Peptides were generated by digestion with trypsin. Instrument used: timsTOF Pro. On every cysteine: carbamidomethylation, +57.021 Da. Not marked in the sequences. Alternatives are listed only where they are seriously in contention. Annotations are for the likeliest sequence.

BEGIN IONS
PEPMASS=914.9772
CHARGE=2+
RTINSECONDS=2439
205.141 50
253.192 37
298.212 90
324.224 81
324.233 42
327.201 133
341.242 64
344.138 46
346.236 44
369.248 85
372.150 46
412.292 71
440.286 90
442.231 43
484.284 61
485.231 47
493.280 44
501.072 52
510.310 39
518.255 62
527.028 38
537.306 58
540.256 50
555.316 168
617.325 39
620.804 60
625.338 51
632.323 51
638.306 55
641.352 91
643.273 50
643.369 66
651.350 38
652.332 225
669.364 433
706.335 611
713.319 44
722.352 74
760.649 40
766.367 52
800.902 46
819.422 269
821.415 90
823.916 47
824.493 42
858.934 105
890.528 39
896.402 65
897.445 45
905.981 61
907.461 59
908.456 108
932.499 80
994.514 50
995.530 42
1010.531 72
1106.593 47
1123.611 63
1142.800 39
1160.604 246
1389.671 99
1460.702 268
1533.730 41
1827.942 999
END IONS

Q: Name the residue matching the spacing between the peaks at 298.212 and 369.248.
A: The spacing of 71.036 matches alanine (A), whose residue mass is 71.037.

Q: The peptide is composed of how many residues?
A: Residue count: 18.

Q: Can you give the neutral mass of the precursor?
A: Neutral mass: 1827.940 Da; formula: (m/z − 1.00728) × 2.

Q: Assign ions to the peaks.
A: 298.212 is b3, 327.201 is internal-AIAA, 369.248 is b4, 372.150 is internal-AADN, 412.292 is a5, 440.286 is b5, 518.255 is y5, 537.306 is b6-H2O, 555.316 is b6, 651.350 is b7-H2O, 652.332 is b7-NH3, 669.364 is b7, 706.335 is y7, 722.352 is y14-NH3(2+), 766.367 is y15(2+), 819.422 is y8, 897.445 is b9, 905.981 is prec-H2O(2+), 932.499 is y9, 1010.531 is b10, 1106.593 is b11-NH3, 1123.611 is b11, 1160.604 is y11, 1389.671 is y13, 1460.702 is y14

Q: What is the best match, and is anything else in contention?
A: {"LAIAADNPMLLSTQDAGK": 0.99}

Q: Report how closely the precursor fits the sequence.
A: Using the theoretical m/z of 914.9773, one obtains an error of -0.1 ppm.

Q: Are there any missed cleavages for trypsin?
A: No missed sites.

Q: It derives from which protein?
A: PepS, aminopeptidase (pepS, Q57AB6), residues 106 to 123.